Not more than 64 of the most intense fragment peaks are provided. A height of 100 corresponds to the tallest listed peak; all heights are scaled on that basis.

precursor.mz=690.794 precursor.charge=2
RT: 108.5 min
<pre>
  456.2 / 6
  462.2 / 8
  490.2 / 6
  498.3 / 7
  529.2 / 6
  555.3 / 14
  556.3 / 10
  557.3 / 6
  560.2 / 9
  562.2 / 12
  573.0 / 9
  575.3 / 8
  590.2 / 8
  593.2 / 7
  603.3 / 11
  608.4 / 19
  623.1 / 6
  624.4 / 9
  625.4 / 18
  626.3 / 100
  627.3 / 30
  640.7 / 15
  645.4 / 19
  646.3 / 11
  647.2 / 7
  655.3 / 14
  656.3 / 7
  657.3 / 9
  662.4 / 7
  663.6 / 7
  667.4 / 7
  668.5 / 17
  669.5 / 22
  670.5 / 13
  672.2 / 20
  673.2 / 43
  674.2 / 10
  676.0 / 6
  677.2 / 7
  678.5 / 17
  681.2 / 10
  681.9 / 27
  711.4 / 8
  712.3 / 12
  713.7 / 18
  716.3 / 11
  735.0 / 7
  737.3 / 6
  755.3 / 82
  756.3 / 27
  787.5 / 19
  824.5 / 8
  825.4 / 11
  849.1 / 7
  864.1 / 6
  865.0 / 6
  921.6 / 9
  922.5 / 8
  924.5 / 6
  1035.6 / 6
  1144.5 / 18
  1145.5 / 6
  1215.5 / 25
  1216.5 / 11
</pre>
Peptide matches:
- YWFEEPYEAF	fairly high, 95%
Modifications: none | Theoretical neutral mass: 1379.5710 Da | Intensity explained: 33% | Cleavages seen: 4 of 9 | Termini: one end was not made by the enzyme | Residues the ladder does not order: Y1-E4, E5-P6, Y7-E8
Assigned peaks:
y4 529.2
y5 or b4 626.3
prec-H2O^2 681.9
y6 755.3
y6+i 756.3
b8 1144.5
b8+i 1145.5
b9 1215.5
b9+i 1216.5

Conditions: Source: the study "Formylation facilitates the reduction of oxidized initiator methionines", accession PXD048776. Organism(s): Escherichia coli. Conditions of this sample: method: C18 nanoLC, Orbitrap Fusion Lumos, positive mode, DDA CID. The protein sample was treated with trypsin for digestion. Precursor fragmentation: CID. Expect fragment mass errors of up to 0.5 m/z.